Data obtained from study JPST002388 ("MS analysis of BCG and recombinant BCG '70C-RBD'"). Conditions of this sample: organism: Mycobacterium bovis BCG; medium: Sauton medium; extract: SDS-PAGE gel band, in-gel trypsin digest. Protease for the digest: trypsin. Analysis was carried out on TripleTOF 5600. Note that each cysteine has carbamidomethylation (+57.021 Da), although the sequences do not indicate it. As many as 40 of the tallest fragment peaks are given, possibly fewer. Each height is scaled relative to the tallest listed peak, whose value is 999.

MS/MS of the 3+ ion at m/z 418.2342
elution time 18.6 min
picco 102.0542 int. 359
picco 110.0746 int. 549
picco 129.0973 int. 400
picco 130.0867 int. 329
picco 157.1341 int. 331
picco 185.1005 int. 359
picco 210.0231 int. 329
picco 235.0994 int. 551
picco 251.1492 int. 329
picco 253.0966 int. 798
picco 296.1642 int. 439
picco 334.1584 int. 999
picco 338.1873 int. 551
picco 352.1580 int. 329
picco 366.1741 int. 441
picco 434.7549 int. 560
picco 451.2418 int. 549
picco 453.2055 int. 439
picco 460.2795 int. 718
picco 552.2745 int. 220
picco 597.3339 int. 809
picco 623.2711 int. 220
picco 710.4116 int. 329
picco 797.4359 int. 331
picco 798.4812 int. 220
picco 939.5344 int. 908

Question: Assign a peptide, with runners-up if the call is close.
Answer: EAIAASIHDVVK
Est. probability: 0.99

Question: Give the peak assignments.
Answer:
460.2795: y4
597.3339: y5
710.4116: y6
797.4359: y7
434.7549: y8 2+
939.5344: y9
130.0867: y1-NH3
296.1642: b3-H2O
102.0542: a1